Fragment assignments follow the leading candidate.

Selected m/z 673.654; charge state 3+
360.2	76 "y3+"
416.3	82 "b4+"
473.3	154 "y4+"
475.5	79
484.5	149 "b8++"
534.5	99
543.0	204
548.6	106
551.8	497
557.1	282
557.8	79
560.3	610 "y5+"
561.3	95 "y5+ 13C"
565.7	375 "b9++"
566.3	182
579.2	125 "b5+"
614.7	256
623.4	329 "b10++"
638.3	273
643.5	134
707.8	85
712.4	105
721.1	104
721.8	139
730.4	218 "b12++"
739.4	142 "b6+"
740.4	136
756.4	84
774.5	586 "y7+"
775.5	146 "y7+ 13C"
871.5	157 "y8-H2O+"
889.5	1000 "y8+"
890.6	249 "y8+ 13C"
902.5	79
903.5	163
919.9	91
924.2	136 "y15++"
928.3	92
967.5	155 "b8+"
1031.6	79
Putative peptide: ATKDYC[+57.0215]NNYDLTSLNVK
Probability: 0.99
Could also be: n/a
Modified residues: carbamidomethylation on C6 | Bond coverage: 10 of 16 | Precursor neutral mass: 2017.940 Da | Order taken from the database: A1-T2, K3-D4, L11-T12, N15-K17

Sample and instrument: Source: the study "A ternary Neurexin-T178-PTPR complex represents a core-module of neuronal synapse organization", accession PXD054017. Species in the dataset: Mus musculus and Rattus norvegicus. Sample conditions: material: brain membrane fraction; treatment: affinity purification with anti-RTN4R; method: Orbitrap Elite, CID top10. Protease used: trypsin. Fragment tolerance: 0.5 m/z.